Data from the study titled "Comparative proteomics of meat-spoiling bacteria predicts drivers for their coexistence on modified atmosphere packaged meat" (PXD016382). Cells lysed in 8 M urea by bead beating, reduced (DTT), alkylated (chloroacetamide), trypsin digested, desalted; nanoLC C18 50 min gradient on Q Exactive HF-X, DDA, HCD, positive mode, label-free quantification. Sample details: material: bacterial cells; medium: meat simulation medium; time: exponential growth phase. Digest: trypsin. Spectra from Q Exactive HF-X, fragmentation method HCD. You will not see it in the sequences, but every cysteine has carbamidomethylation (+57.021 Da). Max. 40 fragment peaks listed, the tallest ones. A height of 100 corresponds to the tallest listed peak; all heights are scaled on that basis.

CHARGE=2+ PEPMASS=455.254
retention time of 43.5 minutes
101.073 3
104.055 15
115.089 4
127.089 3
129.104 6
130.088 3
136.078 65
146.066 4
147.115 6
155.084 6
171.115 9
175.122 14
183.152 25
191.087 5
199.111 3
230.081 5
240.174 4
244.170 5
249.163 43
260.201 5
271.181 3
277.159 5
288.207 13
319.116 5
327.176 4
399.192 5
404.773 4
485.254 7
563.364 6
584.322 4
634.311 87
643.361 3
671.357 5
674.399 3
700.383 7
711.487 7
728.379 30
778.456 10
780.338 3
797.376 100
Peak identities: y1+ at 147.115 | y2+ at 260.201 | y5+ at 563.364 | y7+ at 778.456 | y1-NH3+ at 130.088 | y6-NH3+ at 674.399 | a2+ at 191.087 | Imm-M at 104.055
Best match: MSQFGVLK (high, 90%)
Chemical formula: C41H68N10O11S | Monoisotopic mass: 908.4790 Da | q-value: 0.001 | Source protein: Putative hemin transport system permease protein HrtB (BTBSAS_10223, A0A1D2KZ04) | Residues: 269-276 | Taxon: Brochothrix thermosphacta | Order taken from the database: S2-Q3, F4-V6